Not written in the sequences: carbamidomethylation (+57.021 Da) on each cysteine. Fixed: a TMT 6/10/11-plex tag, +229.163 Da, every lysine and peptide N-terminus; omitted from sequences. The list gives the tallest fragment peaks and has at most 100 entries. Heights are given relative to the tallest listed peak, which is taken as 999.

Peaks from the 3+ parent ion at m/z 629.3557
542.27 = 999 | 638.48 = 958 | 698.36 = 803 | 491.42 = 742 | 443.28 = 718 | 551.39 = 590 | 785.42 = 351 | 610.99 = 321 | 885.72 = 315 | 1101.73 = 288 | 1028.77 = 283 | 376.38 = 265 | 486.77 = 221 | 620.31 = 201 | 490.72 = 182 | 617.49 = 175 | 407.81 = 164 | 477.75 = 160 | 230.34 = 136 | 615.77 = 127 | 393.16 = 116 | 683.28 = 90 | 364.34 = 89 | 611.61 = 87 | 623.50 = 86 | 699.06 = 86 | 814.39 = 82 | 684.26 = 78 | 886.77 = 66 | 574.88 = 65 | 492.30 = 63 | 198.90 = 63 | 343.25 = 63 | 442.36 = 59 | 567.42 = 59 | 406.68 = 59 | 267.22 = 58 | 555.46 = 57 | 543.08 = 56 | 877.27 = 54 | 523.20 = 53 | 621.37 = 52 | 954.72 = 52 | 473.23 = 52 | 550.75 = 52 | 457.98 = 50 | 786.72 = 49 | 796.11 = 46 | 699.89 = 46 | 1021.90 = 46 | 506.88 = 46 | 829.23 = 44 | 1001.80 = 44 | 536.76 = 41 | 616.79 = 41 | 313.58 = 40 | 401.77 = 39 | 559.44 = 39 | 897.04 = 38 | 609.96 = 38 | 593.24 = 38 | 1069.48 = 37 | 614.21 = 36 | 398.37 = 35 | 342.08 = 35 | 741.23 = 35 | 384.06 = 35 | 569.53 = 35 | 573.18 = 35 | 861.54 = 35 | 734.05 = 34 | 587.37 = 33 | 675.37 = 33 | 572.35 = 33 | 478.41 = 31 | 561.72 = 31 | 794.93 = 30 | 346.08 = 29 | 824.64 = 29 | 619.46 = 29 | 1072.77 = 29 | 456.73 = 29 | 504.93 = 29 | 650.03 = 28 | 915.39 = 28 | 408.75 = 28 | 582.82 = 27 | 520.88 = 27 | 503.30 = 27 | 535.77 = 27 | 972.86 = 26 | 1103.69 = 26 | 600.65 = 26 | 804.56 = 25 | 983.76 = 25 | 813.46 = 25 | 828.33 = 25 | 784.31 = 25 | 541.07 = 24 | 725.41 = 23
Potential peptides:
* LVLQMASQ(+0.98)FFDK (high)
PTMs: deamidation on Q8
Elemental formula: C82[13C]8H142N16[15N]2O23S
Monoisotopic mass: 1885.0425 Da
Share of listed intensity explained: 58%
Cleavages seen: 10 of 11
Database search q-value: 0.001
Protein: V-type proton ATPase subunit a (PAPYR_10425, A0ABQ8U8U1)
Species: Paratrimastix pyriformis
Peaks accounted for:
376.38,y1
491.42,y2
638.48,y3
785.42,y4
343.25,b1
442.36,b2
555.46,b3
407.81,b5 2+
885.72,b6
443.28,b6 2+
486.77,b7 2+
1101.73,b8
551.39,b8 2+
698.36,b10 2+
542.27,b8-H2O 2+
623.50,p-H2O 3+
886.77,b6 iso1

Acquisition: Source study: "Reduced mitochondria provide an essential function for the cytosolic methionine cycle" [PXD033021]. Sample organism: Paratrimastix pyriformis. The sample: material: cells; tmt channels: differential centrifugation subcellular fractions (LOPIT). The protein sample was treated with trypsin for digestion. MS instrument: Orbitrap Fusion | fragmentation: CID. Expect fragment mass errors of up to 0.5 m/z.